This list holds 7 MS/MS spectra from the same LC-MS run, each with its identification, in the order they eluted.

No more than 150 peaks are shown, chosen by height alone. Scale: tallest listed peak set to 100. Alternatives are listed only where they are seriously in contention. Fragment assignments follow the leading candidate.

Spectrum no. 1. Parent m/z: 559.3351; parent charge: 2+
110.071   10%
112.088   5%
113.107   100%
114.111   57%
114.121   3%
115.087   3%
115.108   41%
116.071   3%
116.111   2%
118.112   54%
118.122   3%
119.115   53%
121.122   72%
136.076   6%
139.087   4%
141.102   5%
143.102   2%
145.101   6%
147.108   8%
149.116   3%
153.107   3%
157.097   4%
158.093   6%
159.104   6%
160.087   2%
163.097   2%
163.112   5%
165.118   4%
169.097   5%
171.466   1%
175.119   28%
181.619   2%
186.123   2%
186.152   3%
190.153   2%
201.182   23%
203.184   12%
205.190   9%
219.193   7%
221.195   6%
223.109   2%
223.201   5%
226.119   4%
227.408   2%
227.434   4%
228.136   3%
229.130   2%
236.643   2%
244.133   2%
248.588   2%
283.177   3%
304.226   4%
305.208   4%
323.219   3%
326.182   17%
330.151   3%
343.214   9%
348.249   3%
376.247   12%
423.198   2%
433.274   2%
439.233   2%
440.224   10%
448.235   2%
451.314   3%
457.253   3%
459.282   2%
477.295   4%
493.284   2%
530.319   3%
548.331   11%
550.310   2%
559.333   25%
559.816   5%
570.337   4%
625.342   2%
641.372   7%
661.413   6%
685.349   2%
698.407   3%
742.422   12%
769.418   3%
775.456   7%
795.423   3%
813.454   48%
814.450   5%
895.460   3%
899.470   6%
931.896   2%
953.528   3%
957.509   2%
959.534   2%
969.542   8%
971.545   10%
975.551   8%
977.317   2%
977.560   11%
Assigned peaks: [(175.119, "y1 +R"), (343.214, "y3 +PA"), (457.253, "y4 +N"), (229.130, "y4^2"), (570.337, "y5 +I"), (641.372, "y6 +A"), (742.422, "y7 +T"), (376.247, "b1 +(itraq8)-A"), (477.295, "b2 +T"), (548.331, "b3 +A"), (661.413, "b4 +I"), (775.456, "b5 +N"), (158.093, "y1-17"), (326.182, "y3-17"), (440.224, "y4-17"), (459.282, "b2-18"), (530.319, "b3-18"), (348.249, "a1"), (559.333, "p^2"), (112.088, "imm. R-17"), (113.107, "reporter"), (114.111, "reporter"), (114.121, "reporter"), (115.108, "reporter"), (116.111, "reporter"), (118.112, "reporter"), (118.122, "reporter"), (119.115, "reporter"), (121.122, "reporter")]
Candidate: (itraq8)-ATAINPAR, probability 0.99

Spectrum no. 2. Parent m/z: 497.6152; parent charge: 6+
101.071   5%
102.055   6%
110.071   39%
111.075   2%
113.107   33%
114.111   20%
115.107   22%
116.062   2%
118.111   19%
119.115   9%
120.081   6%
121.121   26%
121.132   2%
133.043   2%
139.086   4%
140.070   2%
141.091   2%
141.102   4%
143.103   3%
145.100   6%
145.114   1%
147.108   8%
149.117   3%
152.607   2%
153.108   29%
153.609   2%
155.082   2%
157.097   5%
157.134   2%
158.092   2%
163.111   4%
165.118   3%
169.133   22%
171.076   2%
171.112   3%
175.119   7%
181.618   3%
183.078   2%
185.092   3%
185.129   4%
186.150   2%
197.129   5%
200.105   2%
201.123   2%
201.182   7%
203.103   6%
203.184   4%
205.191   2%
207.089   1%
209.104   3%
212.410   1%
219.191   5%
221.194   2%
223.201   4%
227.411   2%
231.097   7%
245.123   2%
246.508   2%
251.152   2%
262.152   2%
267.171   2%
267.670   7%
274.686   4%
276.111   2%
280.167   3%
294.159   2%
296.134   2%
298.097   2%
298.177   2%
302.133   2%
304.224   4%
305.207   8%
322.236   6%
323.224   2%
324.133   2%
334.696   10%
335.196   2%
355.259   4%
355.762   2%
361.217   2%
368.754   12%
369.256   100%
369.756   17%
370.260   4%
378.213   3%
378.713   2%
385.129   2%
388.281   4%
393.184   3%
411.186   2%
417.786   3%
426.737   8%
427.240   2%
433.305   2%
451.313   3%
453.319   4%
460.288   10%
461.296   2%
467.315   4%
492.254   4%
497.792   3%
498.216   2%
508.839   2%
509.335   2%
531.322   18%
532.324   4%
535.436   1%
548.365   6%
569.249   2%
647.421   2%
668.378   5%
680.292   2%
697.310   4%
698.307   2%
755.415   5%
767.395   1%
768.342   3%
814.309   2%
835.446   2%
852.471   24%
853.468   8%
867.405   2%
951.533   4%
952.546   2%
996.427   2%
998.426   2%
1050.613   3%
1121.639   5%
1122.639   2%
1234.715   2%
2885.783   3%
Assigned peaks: [(175.119, "y1 +R"), (262.152, "y2 +S"), (361.217, "y3 +V"), (460.288, "y4 +V"), (531.322, "y5 +A"), (668.378, "y6 +H"), (334.696, "y6^2"), (755.415, "y7 +S"), (378.213, "y7^2"), (852.471, "y8 +P"), (426.737, "y8^2"), (951.533, "y9 +V"), (1050.613, "y10 +V"), (1121.639, "y11 +A"), (1234.715, "y12 +L"), (369.256, "b1^2 +(itraq8)-K(itraq8)"), (417.786, "b2^2 +P"), (467.315, "b3^2 +V"), (158.092, "y1-17"), (245.123, "y2-17"), (835.446, "y8-17"), (508.839, "b4-18^2"), (157.097, "int PS-28"), (157.134, "int LA-28"), (169.133, "int PV-28"), (171.112, "int AV"), (185.092, "int PS"), (185.129, "int LA"), (197.129, "int PV"), (201.123, "int VT"), (203.103, "int TE-28"), (209.104, "int HA"), (231.097, "int TE"), (280.167, "int PVT-18"), (296.134, "int SHA"), (298.097, "int C(cam)H"), (298.177, "int PVT"), (302.133, "int TEA"), (385.129, "int SC(cam)H"), (393.184, "int PSHA"), (492.254, "int PSHAV"), (101.071, "imm. Q"), (102.055, "imm. E"), (110.071, "imm. H"), (133.043, "imm. C(cam)"), (113.107, "reporter"), (114.111, "reporter"), (115.107, "reporter"), (118.111, "reporter"), (119.115, "reporter"), (121.121, "reporter"), (111.075, "imm. H M+1"), (335.196, "y6^2 M+1"), (369.756, "b1^2 M+1"), (370.260, "b1^2 M+2"), (378.713, "y7^2 M+1"), (427.240, "y8^2 M+1"), (509.335, "b4-18^2 M+1"), (532.324, "y5 M+1"), (853.468, "y8 M+1"), (1122.639, "y11 M+1")]
Candidate: (itraq8)-K(itraq8)PVTEAQSC(cam)HLAVVPSHAVVSR, probability 0.99

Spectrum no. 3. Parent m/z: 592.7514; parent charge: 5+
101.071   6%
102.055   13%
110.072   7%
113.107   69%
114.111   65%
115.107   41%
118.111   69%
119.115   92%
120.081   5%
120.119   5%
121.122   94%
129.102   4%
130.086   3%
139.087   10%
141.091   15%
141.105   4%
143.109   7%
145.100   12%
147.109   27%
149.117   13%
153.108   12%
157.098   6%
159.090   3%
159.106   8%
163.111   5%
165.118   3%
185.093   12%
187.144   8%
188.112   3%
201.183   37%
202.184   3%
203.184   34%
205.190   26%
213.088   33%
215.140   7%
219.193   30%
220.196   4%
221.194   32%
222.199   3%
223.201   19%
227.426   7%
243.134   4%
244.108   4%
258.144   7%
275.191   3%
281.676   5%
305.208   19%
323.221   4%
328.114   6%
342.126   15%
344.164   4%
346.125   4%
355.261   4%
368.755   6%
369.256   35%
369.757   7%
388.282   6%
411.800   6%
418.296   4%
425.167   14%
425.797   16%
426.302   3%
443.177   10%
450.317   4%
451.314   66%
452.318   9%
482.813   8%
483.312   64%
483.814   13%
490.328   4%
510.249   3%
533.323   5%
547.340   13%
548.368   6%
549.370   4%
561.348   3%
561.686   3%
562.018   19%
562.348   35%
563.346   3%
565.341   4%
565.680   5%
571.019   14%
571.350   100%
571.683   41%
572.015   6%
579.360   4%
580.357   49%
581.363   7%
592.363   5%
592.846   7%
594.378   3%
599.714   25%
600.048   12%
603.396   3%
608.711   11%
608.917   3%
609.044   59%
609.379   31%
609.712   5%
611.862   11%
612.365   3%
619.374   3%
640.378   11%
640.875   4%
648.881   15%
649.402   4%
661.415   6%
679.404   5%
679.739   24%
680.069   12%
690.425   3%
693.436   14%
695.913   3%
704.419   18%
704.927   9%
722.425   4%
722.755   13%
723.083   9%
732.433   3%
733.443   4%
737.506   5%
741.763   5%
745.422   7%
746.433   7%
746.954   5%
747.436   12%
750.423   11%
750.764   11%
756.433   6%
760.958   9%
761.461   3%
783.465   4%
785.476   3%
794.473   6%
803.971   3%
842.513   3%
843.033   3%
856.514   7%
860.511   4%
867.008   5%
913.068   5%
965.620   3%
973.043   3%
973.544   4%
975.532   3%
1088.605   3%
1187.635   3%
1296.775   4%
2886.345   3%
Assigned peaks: [(451.314, "y1 +K(itraq8)"), (580.357, "y2 +E"), (693.436, "y3 +L"), (794.473, "y4 +T"), (737.506, "b1 +(itraq8)-K(itraq8)"), (369.256, "b1^2"), (425.797, "b2^2 +I"), (965.620, "b3 +D"), (483.312, "b3^2"), (547.340, "b4^2 +Q"), (611.862, "b5^2 +E"), (640.378, "b6^2 +G"), (856.514, "b7^2 +K(itraq8)"), (571.350, "b7^3"), (913.068, "b8^2 +I"), (609.044, "b8^3"), (679.739, "b10^3 +PD"), (722.755, "b11^3 +E"), (756.433, "b12^3 +T"), (562.348, "y2-18"), (281.676, "y2-18^2"), (860.511, "y10-18^2"), (213.088, "int PD"), (243.134, "int LE"), (328.114, "int DET-18"), (342.126, "int PDE"), (346.125, "int DET"), (443.177, "int PDET"), (490.328, "int GK(itraq8)"), (101.071, "imm. Q"), (102.055, "imm. E"), (305.208, "whole tag"), (113.107, "reporter"), (114.111, "reporter"), (115.107, "reporter"), (118.111, "reporter"), (119.115, "reporter"), (120.119, "reporter"), (121.122, "reporter"), (369.757, "b1^2 M+1"), (426.302, "b2^2 M+1"), (452.318, "y1 M+1"), (483.814, "b3^2 M+1"), (563.346, "y2-18 M+1"), (571.683, "b7^3 M+1"), (572.015, "b7^3 M+2"), (581.363, "y2 M+1"), (609.379, "b8^3 M+1"), (609.712, "b8^3 M+2"), (612.365, "b5^2 M+1"), (640.875, "b6^2 M+1"), (680.069, "b10^3 M+1"), (723.083, "b11^3 M+1")]
Candidate: (itraq8)-K(itraq8)IDQEGK(itraq8)IPDETLEK(itraq8), probability 0.99

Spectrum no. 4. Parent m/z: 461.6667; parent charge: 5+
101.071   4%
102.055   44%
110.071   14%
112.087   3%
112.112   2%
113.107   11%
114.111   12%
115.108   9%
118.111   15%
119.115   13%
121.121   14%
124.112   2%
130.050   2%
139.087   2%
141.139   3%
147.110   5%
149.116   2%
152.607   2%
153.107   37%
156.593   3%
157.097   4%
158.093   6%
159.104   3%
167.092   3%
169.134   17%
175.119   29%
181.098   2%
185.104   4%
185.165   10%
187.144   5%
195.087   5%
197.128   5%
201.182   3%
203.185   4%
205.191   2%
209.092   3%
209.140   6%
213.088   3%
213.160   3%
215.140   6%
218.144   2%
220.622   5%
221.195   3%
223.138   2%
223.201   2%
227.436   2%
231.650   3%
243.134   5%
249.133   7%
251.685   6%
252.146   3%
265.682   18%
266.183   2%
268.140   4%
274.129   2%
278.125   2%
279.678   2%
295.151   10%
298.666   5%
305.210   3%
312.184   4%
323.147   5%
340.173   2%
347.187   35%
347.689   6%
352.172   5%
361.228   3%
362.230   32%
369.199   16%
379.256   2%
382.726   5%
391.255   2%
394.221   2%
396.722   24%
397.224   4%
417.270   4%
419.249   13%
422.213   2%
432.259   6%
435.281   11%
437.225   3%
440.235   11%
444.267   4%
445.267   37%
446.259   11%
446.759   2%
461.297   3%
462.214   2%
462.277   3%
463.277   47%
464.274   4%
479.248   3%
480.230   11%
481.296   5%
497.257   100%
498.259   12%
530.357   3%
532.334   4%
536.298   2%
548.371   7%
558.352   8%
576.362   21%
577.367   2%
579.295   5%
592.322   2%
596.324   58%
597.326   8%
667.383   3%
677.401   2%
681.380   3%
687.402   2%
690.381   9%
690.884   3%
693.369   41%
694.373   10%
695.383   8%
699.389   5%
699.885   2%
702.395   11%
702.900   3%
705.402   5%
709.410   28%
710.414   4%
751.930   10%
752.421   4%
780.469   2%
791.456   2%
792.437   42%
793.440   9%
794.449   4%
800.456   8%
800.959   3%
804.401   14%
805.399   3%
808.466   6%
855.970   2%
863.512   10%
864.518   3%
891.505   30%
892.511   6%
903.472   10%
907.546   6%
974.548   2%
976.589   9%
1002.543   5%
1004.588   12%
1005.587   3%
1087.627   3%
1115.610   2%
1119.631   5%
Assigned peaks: [(175.119, "y1 +R"), (156.593, "y2^2 +H"), (369.199, "y3 +G"), (185.104, "y3^2"), (440.235, "y4 +A"), (220.622, "y4^2"), (497.257, "y5 +G"), (249.133, "y5^2"), (596.324, "y6 +V"), (298.666, "y6^2"), (709.410, "y7 +L"), (907.546, "y9 +VV"), (1119.631, "y11 +PD"), (702.395, "y13^2 +QR"), (751.930, "y14^2 +V"), (800.456, "y15^2 +P"), (362.230, "b1 +(itraq8)-G"), (463.277, "b2 +T"), (576.362, "b3 +L"), (705.402, "b4 +E"), (699.389, "b10^2"), (158.093, "y1-17"), (295.151, "y2-17"), (352.172, "y3-17"), (480.230, "y5-17"), (579.295, "y6-17"), (791.456, "y8-17"), (855.970, "y16-18^2"), (445.267, "b2-18"), (558.352, "b3-18"), (687.402, "b4-18"), (690.381, "b10-18^2"), (435.281, "a2"), (548.371, "a3"), (157.097, "int VG"), (167.092, "int GH-28"), (169.134, "int PV-28"), (185.165, "int VL-28"), (187.144, "int TL-28"), (195.087, "int GH"), (197.128, "int PV"), (213.088, "int PD"), (213.160, "int VL"), (215.140, "int TL"), (243.134, "int LE"), (323.147, "int GAGH"), (693.369, "int PVQRPD"), (101.071, "imm. Q"), (102.055, "imm. E"), (110.071, "imm. H"), (112.087, "imm. R-17"), (305.210, "whole tag"), (113.107, "reporter"), (114.111, "reporter"), (115.108, "reporter"), (118.111, "reporter"), (119.115, "reporter"), (121.121, "reporter"), (498.259, "y5 M+1"), (577.367, "b3 M+1"), (597.326, "y6 M+1"), (690.884, "b10-18^2 M+1"), (694.373, "int PVQRPD M+1"), (699.885, "b10^2 M+1"), (702.900, "y13^2 M+1"), (710.414, "y7 M+1"), (800.959, "y15^2 M+1")]
Candidate: (itraq8)-GTLEPVQRPDVVLVGAGHR, probability 0.99

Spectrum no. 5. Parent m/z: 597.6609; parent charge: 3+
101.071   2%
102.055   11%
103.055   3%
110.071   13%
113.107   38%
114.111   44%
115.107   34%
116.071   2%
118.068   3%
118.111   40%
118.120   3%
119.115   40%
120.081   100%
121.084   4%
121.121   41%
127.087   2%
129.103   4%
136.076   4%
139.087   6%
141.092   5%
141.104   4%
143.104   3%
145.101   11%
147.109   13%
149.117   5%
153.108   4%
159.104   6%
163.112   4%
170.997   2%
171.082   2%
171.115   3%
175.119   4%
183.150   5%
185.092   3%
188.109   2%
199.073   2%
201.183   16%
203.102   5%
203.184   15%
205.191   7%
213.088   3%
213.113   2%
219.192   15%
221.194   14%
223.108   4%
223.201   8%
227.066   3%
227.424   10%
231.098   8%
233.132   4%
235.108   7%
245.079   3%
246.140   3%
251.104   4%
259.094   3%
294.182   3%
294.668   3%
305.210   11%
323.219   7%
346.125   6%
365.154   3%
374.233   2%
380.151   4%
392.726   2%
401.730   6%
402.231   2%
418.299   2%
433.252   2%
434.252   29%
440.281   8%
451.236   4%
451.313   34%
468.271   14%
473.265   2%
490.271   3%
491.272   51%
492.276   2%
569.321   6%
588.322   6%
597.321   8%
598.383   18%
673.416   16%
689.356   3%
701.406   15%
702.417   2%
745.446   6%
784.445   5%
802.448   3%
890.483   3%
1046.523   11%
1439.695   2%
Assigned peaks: [(451.313, "y1 +K(itraq8)"), (745.446, "y3 +FF"), (434.252, "b1 +(itraq8)-E"), (491.272, "b2 +G"), (588.322, "b3 +P"), (701.406, "b4 +I"), (802.448, "b5 +T"), (1046.523, "b7 +ED"), (473.265, "b2-18"), (784.445, "b5-18"), (673.416, "a4"), (102.055, "imm. E"), (305.210, "whole tag"), (113.107, "reporter"), (114.111, "reporter"), (115.107, "reporter"), (118.111, "reporter"), (118.120, "reporter"), (119.115, "reporter"), (121.121, "reporter"), (492.276, "b2 M+1")]
Candidate: (itraq8)-EGPITEDFFK(itraq8), probability 0.99

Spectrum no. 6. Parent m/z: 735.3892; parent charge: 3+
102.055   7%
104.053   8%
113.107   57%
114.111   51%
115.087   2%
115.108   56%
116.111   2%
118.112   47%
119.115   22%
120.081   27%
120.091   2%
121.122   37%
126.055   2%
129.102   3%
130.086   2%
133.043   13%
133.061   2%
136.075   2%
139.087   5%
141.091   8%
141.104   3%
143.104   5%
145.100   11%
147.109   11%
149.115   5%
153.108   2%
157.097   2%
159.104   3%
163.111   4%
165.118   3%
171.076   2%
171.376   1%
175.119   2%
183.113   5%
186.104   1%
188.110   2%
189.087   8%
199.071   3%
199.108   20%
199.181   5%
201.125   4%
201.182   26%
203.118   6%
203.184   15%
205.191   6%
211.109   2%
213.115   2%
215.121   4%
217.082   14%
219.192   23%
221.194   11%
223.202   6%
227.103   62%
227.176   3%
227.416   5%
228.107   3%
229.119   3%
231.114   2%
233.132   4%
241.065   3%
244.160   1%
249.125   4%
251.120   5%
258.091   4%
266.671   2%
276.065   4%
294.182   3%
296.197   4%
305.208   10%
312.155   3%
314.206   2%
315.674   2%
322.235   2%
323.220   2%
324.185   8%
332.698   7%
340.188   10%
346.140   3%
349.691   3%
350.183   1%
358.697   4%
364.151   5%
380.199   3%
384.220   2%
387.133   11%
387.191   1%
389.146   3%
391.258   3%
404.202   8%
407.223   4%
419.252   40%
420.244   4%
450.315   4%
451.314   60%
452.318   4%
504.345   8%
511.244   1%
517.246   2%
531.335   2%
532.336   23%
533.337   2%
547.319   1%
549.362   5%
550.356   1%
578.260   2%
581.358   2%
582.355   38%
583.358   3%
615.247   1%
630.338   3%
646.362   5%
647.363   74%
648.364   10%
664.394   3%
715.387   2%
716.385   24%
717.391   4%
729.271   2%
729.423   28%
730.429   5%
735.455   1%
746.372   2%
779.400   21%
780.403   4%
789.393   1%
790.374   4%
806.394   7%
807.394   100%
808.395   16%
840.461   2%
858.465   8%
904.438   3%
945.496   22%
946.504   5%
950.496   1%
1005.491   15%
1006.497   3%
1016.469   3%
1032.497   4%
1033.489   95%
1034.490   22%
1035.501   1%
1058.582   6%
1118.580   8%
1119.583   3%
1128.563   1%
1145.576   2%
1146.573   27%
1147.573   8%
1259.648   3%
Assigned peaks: [(451.314, "y1 +K(itraq8)"), (582.355, "y2 +M"), (729.423, "y3 +F"), (858.465, "y4 +E"), (945.496, "y5 +S"), (1058.582, "y6 +I"), (779.400, "y10^2"), (419.252, "b1 +(itraq8)-N"), (532.336, "b2 +L"), (647.363, "b3 +D"), (807.394, "b4 +C(cam)"), (904.438, "b5 +P"), (1033.489, "b6 +E"), (1146.573, "b7 +L"), (1259.648, "b8 +I"), (840.461, "y4-18"), (630.338, "b3-17"), (789.393, "b4-18"), (790.374, "b4-17"), (1016.469, "b6-17"), (1128.563, "b7-18"), (391.258, "a1"), (504.345, "a2"), (1005.491, "a6"), (1118.580, "a7"), (189.087, "int SE-28"), (199.071, "int SE-18"), (199.108, "int PE-28"), (199.181, "int LI-28"), (217.082, "int SE"), (227.103, "int PE"), (227.176, "int LI"), (229.119, "int LD"), (258.091, "int C(cam)P"), (276.065, "int DC(cam)"), (296.197, "int LIS-18"), (314.206, "int LIS"), (346.140, "int SEF-18"), (364.151, "int SEF"), (387.133, "int C(cam)PE"), (389.146, "int LDC(cam)"), (102.055, "imm. E"), (104.053, "imm. M"), (133.043, "imm. C(cam)"), (113.107, "reporter"), (114.111, "reporter"), (115.108, "reporter"), (116.111, "reporter"), (118.112, "reporter"), (119.115, "reporter"), (121.122, "reporter"), (228.107, "int PE M+1"), (452.318, "y1 M+1"), (533.337, "b2 M+1"), (583.358, "y2 M+1"), (648.364, "b3 M+1"), (730.429, "y3 M+1"), (808.395, "b4 M+1"), (946.504, "y5 M+1"), (1006.497, "a6 M+1"), (1034.490, "b6 M+1"), (1035.501, "b6 M+2"), (1119.583, "a7 M+1"), (1147.573, "b7 M+1")]
Candidate: (itraq8)-NLDC(cam)PELISEFMK(itraq8), probability 0.99

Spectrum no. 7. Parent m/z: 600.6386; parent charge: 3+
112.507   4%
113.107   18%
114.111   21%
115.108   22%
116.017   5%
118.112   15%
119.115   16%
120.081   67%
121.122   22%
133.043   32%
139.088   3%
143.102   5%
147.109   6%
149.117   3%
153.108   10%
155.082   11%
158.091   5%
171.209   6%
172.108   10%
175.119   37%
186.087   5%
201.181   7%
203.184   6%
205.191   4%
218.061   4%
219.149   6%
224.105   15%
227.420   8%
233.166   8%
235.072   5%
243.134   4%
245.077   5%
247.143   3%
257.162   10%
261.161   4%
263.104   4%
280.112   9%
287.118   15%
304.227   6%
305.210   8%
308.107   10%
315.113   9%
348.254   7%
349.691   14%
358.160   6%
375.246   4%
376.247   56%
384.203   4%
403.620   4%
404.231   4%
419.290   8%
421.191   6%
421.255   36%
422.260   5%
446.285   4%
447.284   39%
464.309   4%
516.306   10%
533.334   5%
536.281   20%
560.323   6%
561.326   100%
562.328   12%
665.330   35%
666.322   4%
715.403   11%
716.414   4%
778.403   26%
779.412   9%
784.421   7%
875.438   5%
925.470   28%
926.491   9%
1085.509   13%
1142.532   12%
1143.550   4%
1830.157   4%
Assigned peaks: [(175.119, "y1 +R"), (421.255, "y3 +FV"), (536.281, "y4 +D"), (665.330, "y5 +E"), (778.403, "y6 +L"), (925.470, "y7 +F"), (1085.509, "y8 +C(cam)"), (1142.532, "y9 +G"), (376.247, "b1 +(itraq8)-A"), (447.284, "b2 +A"), (561.326, "b3 +N"), (715.403, "b5 +PG"), (875.438, "b6 +C(cam)"), (158.091, "y1-17"), (257.162, "y2-17"), (404.231, "y3-17"), (348.254, "a1"), (419.290, "a2"), (533.334, "a3"), (155.082, "int PG"), (186.087, "int AN"), (218.061, "int GC(cam)"), (219.149, "int FV-28"), (233.166, "int FL-28"), (243.134, "int LE"), (245.077, "int ED"), (247.143, "int FV"), (261.161, "int FL"), (263.104, "int DF"), (280.112, "int C(cam)F-28"), (308.107, "int C(cam)F"), (315.113, "int PGC(cam)"), (358.160, "int LED"), (421.191, "int C(cam)FL"), (133.043, "imm. C(cam)"), (305.210, "whole tag"), (113.107, "reporter"), (114.111, "reporter"), (115.108, "reporter"), (118.112, "reporter"), (119.115, "reporter"), (121.122, "reporter"), (422.260, "y3 M+1"), (562.328, "b3 M+1"), (779.412, "y6 M+1")]
Candidate: (itraq8)-AANPGC(cam)FLEDFVR, probability 0.99

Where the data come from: This sample is of Capra hircus origin. Recorded for this sample: strain: Anhui white goat; material: ovary; itraq mix: prepubertal and pubertal ovaries. The digest was prepared with trypsin. MS instrument: Q Exactive HF.